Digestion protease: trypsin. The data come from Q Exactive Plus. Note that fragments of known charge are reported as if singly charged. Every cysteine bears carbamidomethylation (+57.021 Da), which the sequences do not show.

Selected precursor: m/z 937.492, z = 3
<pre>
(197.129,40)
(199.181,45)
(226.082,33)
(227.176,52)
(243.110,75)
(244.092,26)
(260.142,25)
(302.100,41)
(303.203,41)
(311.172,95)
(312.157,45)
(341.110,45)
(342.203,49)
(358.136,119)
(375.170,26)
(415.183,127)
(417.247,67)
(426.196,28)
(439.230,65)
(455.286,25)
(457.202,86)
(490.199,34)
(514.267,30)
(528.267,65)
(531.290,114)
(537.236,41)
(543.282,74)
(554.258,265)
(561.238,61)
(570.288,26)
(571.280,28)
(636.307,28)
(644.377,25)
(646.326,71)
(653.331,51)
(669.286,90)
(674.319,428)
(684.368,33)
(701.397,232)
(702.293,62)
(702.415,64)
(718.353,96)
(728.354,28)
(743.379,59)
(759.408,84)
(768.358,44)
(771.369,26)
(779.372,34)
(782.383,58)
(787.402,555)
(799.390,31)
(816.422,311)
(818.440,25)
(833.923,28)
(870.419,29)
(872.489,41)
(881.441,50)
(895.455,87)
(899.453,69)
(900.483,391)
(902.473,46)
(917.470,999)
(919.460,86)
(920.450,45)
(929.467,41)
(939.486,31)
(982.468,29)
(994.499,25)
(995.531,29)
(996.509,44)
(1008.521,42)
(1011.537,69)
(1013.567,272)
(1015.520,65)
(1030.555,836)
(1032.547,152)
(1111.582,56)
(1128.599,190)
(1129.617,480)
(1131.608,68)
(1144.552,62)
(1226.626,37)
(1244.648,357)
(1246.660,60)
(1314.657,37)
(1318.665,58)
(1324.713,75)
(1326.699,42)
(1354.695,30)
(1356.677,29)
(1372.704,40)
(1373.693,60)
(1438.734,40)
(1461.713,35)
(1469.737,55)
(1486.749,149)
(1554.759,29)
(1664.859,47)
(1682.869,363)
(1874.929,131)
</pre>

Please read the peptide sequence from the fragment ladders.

For the precursor at m/z 937.492 in charge state 3+, the neutral mass is 2809.454 Da.

y series, C-terminal residue first, counted from water plus a proton (19.018):
y? 303.203: +284.185 = a gap that fits K + R (order open)
y? 417.247: +114.044 = N
y? 531.290: +114.043 = N
y? 644.377: +113.087 = L/I
y? 701.397: +57.020 = G
y? 816.422: +115.025 = D
y? 917.470: +101.048 = T
y? 1030.555: +113.085 = L/I
y? 1129.617: +99.062 = V
y? 1244.648: +115.031 = D
y? 1372.704: +128.056 = Q
y? 1486.749: +114.045 = N
y? 1682.869: +196.120 = a gap that fits P + V (order open)
The whole peptide (MH+) lies 1127.59 above the last y ion, matching a stretch that the mass alone does not identify

b ladder, read from the N-terminal end, beginning with a proton (1.007):
b2 260.142: +259.135 = a gap that fits K + M (order open)
b3 375.170: +115.028 = D
b4 490.199: +115.029 = D
b5 561.238: +71.039 = A
b6 674.319: +113.081 = L/I
b7 787.402: +113.083 = L/I
b8 900.483: +113.081 = L/I
b9 1013.567: +113.084 = L/I
b10 1128.599: +115.032 = D
b12 1324.713: +196.114 = a gap that fits P + V (order open)

Putting the steps together: (259.135 Da)DDALLLLD(196.114 Da)NQDVLTDGLNN(284.185 Da). This is not a full sequence. L = Leu or Ile.

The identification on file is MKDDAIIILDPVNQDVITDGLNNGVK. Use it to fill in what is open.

Gap 259.135 -> MK (259.135)
Gap 196.114 -> PV (196.121)
Gap 284.185 -> GVK (284.185)
Peptide mass: 2809.453 Da (calculated).

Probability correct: 99%
Explained peaks: 303.20 y3 | 417.25 y4 | 531.29 y5 | 644.38 y6 | 701.40 y7 | 816.42 y8 | 917.47 y9 | 1030.56 y10 | 1129.62 y11 | 1244.65 y12 | 1372.70 y13 | 1486.75 y14 | 1682.87 y16 | 899.45 y17(2+) | 260.14 b2 | 375.17 b3 | 490.20 b4 | 561.24 b5 | 674.32 b6 | 787.40 b7 | 900.48 b8 | 1013.57 b9 | 1128.60 b10 | 1324.71 b12 | 514.27 y5-17 | 684.37 y7-17 | 799.39 y8-17 | 1226.63 y12-18 | 1354.70 y13-18 | 1469.74 y14-17 | 1664.86 y16-18 | 1111.58 b10-17 | 646.33 a6 | 759.41 a7 | 872.49 a8 | 197.13 int PV | 199.18 int II-28 | 227.18 int II | 243.11 int NQ | 244.09 int QD | 302.10 int DDA | 311.17 int PVN | 312.16 int DPV | 342.20 int ILD | 358.14 int NQD | 415.18 int DDAI | 426.20 int DPVN | 439.23 int PVNQ | 455.29 int IILD | 457.20 int VNQD | 554.26 int PVNQD | 653.33 int PVNQDV